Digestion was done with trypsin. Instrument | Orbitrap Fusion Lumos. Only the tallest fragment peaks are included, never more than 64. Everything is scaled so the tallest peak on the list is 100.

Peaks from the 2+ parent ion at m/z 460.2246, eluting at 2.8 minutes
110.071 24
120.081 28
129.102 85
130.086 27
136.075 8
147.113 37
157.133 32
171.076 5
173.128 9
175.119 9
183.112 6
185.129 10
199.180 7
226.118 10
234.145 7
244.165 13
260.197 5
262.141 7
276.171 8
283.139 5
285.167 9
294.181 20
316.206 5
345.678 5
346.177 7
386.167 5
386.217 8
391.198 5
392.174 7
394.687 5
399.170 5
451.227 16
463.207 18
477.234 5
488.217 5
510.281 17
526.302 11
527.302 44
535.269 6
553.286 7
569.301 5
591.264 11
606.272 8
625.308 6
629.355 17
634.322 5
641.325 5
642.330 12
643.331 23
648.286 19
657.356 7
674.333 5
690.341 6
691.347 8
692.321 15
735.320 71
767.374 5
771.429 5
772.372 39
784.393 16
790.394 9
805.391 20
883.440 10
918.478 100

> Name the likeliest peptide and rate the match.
{"ALSGQAGC(+57.02)R": "very strong"}

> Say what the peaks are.
735.320,y_7
157.133,a_2
648.286,y_6
463.207,y_4
244.165,a_3
591.264,y_5
185.129,b_2
175.119,y_1
392.174,y_3

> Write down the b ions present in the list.
b2.

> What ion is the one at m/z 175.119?
The ion y_1 gives the peak at m/z 175.119; it corresponds to the last residue (R), charge 1+.

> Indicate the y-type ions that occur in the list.
y1, y3, y4, y5, y6 and y7.

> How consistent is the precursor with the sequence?
The deviation from the calculated m/z of 460.2244 is +0.5 ppm.